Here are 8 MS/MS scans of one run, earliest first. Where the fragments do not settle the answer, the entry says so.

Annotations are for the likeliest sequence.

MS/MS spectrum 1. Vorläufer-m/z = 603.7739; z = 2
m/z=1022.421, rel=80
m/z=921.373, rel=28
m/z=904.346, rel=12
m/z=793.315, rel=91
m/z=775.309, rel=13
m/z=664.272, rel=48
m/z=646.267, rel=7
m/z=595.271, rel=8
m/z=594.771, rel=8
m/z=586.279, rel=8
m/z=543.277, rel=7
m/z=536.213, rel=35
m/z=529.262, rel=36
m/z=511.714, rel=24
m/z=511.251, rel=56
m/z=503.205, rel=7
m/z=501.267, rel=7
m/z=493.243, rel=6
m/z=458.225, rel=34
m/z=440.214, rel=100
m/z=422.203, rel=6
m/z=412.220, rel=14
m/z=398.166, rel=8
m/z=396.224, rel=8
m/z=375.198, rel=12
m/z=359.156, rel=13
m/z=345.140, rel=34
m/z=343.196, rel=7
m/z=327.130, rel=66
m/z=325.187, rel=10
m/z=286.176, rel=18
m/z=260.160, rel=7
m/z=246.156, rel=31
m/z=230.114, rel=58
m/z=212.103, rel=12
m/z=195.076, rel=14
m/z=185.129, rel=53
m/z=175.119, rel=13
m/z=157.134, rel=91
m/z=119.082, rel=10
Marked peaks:
y1 +R: 175.12
y2 +A: 246.16
y3 +E: 375.20
y5 +Q(+0.98)C(+57.02): 664.27
y6 +E: 793.32
y7 +Q: 921.37
y8 +T: 1022.42
y8(2+): 511.71
b2 +AI: 185.13
b3 +T: 286.18
b5 +QE: 543.28
y5-H2O: 646.27
y6-H2O: 775.31
y7-NH3: 904.35
y8-NH3(2+): 503.21
b4-H2O: 396.22
a2: 157.13
parent-H2O(2+): 594.77
int. TQ-H2O: 212.10
int. TQ: 230.11
int. ITQ-H2O: 325.19
int. ITQ: 343.20
int. TQE: 359.16
parent-H2O(2+)+i: 595.27
Top candidate: AITQEQ(+0.98)C(+57.02)EAR
Confidence: 0.99

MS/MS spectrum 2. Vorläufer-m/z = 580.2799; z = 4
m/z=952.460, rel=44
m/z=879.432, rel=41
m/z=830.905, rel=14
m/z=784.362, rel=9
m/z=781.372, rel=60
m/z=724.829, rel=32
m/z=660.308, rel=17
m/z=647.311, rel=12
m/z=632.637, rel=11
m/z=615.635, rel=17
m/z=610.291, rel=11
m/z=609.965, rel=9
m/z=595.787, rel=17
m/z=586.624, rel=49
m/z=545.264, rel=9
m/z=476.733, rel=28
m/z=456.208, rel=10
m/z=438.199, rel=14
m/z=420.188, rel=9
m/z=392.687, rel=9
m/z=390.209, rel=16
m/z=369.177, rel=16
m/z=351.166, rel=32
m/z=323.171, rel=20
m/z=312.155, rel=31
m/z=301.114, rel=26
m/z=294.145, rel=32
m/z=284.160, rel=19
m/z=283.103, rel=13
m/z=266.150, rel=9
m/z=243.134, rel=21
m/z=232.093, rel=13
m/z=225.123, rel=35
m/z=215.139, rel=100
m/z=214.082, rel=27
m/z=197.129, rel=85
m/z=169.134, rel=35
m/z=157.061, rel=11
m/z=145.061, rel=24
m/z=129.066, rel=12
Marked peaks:
y4: 390.21
y6 +QQ(+0.98): 647.31
y7 +H: 784.36
y7(2+): 392.69
y9 +PA: 952.46
y9(2+): 476.73
y10(2+) +H: 545.26
y11(2+) +T: 595.79
y12(2+) +E: 660.31
y13(2+) +E: 724.83
y14(2+) +L: 781.37
y15(2+) +V: 830.91
y16(2+) +P: 879.43
y16(3+): 586.62
y17(3+) +S: 615.64
b2 +EL: 243.13
b2-H2O: 225.12
b3-H2O: 312.16
b4-H2O: 369.18
b5-H2O: 456.21
a2: 215.14
int. GA: 129.07
int. SG: 145.06
int. PV-CO: 169.13
int. PV: 197.13
int. SGS-H2O: 214.08
int. SGS: 232.09
int. SPV-H2O: 266.15
int. SPV: 284.16
Top candidate: ELSGSSPVLEETHPAHQQ(+0.98)GASR
Confidence: 0.55
Competing matches: ELSGSSPVLEETHPAHQ(+0.98)QGASR - 0.45

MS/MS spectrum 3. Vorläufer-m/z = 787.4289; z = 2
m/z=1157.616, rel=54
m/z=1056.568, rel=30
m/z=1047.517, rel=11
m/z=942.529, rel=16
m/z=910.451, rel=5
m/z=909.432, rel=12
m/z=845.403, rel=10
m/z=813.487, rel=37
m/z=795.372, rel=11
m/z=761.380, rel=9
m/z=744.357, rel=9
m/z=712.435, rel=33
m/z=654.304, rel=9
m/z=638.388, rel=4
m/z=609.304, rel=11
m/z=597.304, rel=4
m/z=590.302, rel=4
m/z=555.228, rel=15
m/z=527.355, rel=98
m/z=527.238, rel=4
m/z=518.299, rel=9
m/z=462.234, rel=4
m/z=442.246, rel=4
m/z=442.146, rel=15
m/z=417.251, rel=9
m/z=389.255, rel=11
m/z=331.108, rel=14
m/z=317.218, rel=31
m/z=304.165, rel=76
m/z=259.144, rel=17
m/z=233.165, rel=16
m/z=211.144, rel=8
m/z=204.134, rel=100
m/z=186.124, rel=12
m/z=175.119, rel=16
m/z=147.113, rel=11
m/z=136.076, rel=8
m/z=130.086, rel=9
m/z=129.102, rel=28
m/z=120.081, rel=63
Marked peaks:
y1 +K: 147.11
y2 +G: 204.13
y3 +I: 317.22
y5 +PL: 527.36
y7 +GQ: 712.44
y8 +T: 813.49
y9 +E: 942.53
y10 +N: 1056.57
y11 +T: 1157.62
b3 +GVF: 304.17
b4 +I: 417.25
b5 +T: 518.30
b7 +NE: 761.38
b10 +TGQ: 1047.52
y1-NH3: 130.09
y2-H2O: 186.12
y6-NH3: 638.39
b7-NH3: 744.36
b8-NH3: 845.40
a2: 129.10
a4: 389.26
int. PL: 211.14
imm(F): 120.08
Top candidate: GVFITNETGQPLIGK
Confidence: 0.99

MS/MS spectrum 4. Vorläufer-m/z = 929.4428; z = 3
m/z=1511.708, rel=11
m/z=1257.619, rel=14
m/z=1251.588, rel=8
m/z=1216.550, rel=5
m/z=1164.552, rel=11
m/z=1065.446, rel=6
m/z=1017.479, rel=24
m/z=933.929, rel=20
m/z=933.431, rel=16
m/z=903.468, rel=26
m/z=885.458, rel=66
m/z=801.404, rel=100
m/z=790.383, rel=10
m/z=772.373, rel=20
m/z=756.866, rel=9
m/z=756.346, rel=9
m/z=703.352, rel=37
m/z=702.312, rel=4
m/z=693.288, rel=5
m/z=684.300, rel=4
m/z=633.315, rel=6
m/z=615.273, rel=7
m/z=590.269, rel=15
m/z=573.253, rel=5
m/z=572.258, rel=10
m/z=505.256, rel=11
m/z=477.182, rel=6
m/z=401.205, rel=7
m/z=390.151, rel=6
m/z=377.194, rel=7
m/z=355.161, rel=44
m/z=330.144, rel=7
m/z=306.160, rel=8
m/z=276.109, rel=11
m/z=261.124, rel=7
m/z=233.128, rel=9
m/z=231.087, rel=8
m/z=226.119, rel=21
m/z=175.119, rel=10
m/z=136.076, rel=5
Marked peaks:
y1 +R: 175.12
y2 +M: 306.16
y3 +A: 377.19
y4 +Q: 505.26
y5 +Q: 633.32
y7 +PA: 801.40
y7(2+): 401.21
y9 +SE: 1017.48
y10 +F: 1164.55
y11 +S: 1251.59
y13 +PY: 1511.71
y13(2+): 756.35
y16(2+) +PQE: 933.43
b2-H2O: 276.11
b3-H2O: 390.15
b4-H2O: 477.18
b5-H2O: 590.27
b6-H2O: 703.35
b7-H2O: 790.38
b8-H2O: 903.47
b11-H2O: 1257.62
int. PQ: 226.12
int. PY-CO: 233.13
int. PY: 261.12
int. PQE: 355.16
int. PQEPYS: 702.31
imm(Y): 136.08
y16(2+)+i: 933.93
Top candidate: (+42.01)-NHNSLLSLPQEPYSFSEPAQQAMR
Confidence: 0.90

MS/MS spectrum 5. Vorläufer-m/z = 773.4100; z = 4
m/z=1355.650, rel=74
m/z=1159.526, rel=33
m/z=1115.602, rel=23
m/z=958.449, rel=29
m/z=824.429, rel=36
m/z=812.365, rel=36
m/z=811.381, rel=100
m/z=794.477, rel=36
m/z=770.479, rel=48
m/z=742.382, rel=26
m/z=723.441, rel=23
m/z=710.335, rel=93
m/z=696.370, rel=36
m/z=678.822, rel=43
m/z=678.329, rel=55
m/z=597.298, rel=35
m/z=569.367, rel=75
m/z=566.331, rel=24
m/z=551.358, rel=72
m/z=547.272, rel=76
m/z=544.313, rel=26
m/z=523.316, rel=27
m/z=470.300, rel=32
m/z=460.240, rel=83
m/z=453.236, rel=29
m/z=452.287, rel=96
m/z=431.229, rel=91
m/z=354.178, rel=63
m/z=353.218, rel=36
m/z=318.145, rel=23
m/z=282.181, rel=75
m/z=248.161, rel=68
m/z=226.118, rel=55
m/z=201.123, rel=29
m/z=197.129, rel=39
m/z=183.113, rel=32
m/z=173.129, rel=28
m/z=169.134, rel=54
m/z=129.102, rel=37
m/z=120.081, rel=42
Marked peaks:
y2 +TK: 248.16
y4 +PD: 460.24
y5 +S: 547.27
y6 +Y: 710.34
y7 +T: 811.38
y8 +F: 958.45
y10 +SN: 1159.53
y12 +PV: 1355.65
y12(2+): 678.33
b2 +VT: 201.12
b5 +VLG: 470.30
b6 +V: 569.37
y1-H2O: 129.10
b2-H2O: 183.11
b3-H2O: 282.18
b5-H2O: 452.29
b6-H2O: 551.36
b8-H2O: 723.44
b9-H2O: 794.48
a2: 173.13
int. VP-CO: 169.13
int. VP: 197.13
int. PQ: 226.12
int. GVPV: 353.22
int. PQQ: 354.18
int. PQQVL: 566.33
imm(F): 120.08
Top candidate: VTVLGVATAPQQVLSNGVPVSNFTYSPDTK isolated at M+1
Confidence: 0.85

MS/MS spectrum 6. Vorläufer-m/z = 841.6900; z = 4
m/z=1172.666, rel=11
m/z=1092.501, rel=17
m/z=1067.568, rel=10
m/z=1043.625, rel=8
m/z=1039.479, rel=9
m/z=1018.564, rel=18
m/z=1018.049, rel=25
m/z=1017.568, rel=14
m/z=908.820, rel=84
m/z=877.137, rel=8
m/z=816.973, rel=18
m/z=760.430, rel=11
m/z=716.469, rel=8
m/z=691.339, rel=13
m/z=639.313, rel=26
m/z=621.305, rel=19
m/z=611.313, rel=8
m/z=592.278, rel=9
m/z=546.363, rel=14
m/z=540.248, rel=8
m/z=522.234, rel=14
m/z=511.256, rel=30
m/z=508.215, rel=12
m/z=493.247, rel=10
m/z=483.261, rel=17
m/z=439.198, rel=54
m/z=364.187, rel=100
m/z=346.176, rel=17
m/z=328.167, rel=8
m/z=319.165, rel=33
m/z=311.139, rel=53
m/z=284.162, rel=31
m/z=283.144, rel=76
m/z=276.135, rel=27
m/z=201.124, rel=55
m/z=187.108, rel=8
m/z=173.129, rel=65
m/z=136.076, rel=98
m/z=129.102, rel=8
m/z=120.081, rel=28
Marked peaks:
y5: 546.36
y7 +AV: 716.47
y11: 1043.63
y12 +E: 1172.67
y15(2+) +PHI: 760.43
y16(2+) +L: 816.97
y20(2+): 1017.57
y26(3+): 908.82
b2 +SI: 201.12
b3 +Y: 364.19
b4 +F: 511.26
b5 +Q: 639.31
y1-H2O: 129.10
b3-H2O: 346.18
b4-H2O: 493.25
b5-H2O: 621.31
a2: 173.13
a4: 483.26
int. VS: 187.11
int. FQ: 276.14
int. YF-CO: 283.14
int. YF: 311.14
int. YFQ: 439.20
int. PPSFY: 592.28
imm(F): 120.08
imm(Y): 136.08
Top candidate: SIYFQPPSFYVSAQDLPHIENGGVAVLTGKK isolated at M+1
Confidence: 0.80
Competing matches: SIYFQPPSFYVSAQ(+0.98)DLPHIENGGVAVLTGKK - 0.05

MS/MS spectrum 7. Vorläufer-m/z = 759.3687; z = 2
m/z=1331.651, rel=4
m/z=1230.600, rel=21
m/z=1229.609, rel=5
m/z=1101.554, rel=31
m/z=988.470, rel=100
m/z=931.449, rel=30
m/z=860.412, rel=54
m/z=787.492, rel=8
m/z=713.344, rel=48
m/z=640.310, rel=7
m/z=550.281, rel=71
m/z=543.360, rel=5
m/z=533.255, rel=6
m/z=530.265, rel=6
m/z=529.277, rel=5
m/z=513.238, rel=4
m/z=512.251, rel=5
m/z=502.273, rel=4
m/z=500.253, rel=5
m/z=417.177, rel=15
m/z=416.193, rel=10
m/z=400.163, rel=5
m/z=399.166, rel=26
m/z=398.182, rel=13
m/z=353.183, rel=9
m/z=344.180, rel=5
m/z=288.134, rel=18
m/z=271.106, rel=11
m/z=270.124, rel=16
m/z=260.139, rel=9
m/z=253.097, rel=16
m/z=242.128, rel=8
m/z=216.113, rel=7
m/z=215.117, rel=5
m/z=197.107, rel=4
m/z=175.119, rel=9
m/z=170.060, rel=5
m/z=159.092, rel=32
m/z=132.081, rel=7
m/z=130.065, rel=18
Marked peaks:
y1 +R: 175.12
y4 +PFM: 550.28
y5 +Y: 713.34
y6 +F: 860.41
y7 +A: 931.45
y8 +G: 988.47
y9 +L: 1101.55
y10 +Q: 1229.61
b2 +WT: 288.13
b3 +Q: 416.19
b4 +L: 529.28
y4-NH3: 533.26
b2-H2O: 270.12
b3-H2O: 398.18
b3-NH3: 399.17
b4-NH3: 512.25
b6-NH3: 640.31
a2: 260.14
imm(W): 159.09
Top candidate: WTQLGAFYPFMR isolated at M+1
Confidence: 0.85
Competing matches: WTQ(+0.98)LGAFYPFMR - 0.05

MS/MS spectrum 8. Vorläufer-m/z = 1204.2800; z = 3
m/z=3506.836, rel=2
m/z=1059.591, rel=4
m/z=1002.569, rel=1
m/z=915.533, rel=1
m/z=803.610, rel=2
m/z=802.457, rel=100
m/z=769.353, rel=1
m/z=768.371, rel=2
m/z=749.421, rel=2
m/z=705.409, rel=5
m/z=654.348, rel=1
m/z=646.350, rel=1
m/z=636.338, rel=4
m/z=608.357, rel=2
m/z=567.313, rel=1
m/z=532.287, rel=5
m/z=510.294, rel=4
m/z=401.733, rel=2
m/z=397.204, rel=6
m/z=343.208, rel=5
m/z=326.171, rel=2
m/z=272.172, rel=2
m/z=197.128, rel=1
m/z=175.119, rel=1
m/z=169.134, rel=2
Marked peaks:
y1 +R: 175.12
y2 +P: 272.17
y3 +A: 343.21
y6 +PPA: 608.36
y7 +P: 705.41
y8 +P: 802.46
y8(2+): 401.73
y9 +L: 915.53
y10 +S: 1002.57
y11 +G: 1059.59
b7: 768.37
int. VP-CO: 169.13
int. VP: 197.13
int. PVE: 326.17
int. PVEAL: 510.29
int. PVEALG: 567.31
Top candidate: AEVTGYFPLGTWYDLQ(+0.98)TVPVEALGSLPPPPAAPR
Confidence: 0.45
Competing matches: AEVTGYFPLGTWYDLQTVPVEALGSLPPPPAAPR isolated at M+1 - 0.40

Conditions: Organism of origin: Homo sapiens. The protein sample was treated with trypsin for digestion. Fragmented using HCD.